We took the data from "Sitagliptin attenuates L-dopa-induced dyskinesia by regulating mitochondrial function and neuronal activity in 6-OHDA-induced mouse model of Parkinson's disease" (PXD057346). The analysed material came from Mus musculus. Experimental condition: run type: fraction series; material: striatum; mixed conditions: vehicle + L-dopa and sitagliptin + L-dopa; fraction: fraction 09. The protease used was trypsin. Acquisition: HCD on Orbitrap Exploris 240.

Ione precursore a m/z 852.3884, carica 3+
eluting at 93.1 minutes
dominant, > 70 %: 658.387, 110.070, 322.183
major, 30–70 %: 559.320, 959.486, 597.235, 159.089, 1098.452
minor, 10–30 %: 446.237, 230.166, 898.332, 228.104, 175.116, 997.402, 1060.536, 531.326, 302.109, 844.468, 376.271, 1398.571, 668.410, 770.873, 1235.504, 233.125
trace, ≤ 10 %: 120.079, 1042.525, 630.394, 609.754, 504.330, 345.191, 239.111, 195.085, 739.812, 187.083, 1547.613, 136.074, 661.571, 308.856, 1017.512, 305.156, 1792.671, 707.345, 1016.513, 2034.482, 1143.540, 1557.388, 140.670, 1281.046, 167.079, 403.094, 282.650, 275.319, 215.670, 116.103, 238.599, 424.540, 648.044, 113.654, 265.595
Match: [+229.1629]-DTLVWDTPYHTVWDC[+57.0215]DFR
ID confidence: confident, 99%
Monoisotopic mass: 2554.1790 Da | Mass error: -13.9 ppm | Share of listed intensity explained: 77% | Bonds covered: 15 of 17 | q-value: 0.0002 | Source protein: Acetyl-coenzyme A synthetase 2-like, mitochondrial (Acss1, Q99NB1) | Protein positions: 72-89 | Taxon: Mus musculus | Precursor neutral mass: 2554.143 Da
Peaks accounted for: 110.070 = Imm-H, 120.079 = Imm-F, 136.074 = Imm-Y, 159.089 = Imm-W, 175.116 = y1, 230.166 = whole tag, 239.111 = int(HT), 302.109 = int(WD), 305.156 = y2-NH3, 322.183 = y2, 345.191 = b1, 446.237 = b2, 531.326 = a3, 559.320 = b3, 597.235 = y4, 630.394 = a4, 658.387 = b4, 770.873 = b11-H2O++, 844.468 = b5, 898.332 = y6, 959.486 = b6, 997.402 = y7, 1042.525 = b7-H2O, 1060.536 = b7, 1098.452 = y8, 1235.504 = y9, 1398.571 = y10